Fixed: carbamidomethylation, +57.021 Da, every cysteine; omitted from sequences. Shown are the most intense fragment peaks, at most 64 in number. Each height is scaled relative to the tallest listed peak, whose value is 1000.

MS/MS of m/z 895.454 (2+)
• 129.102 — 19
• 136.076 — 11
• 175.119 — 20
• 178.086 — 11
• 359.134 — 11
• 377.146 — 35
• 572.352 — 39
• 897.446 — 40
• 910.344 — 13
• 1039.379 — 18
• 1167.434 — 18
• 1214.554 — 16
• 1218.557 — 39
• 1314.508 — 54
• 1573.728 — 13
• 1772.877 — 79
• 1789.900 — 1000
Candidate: RGPCIIYNEDNGIIR, 60%
Measured neutral mass: 1788.893 Da
Peaks accounted for:
Imm-Y 136.08
y1 175.12
y5 572.35
b10 1218.56
precursor 1789.90

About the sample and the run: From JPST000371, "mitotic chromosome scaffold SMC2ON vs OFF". Sample species: Gallus gallus. Experimental condition: material: mitotic chromosome scaffold; silac mix: SMC2 on versus SMC2 off. Proteolysis was carried out with trypsin. The instrument used was LTQ Orbitrap Velos.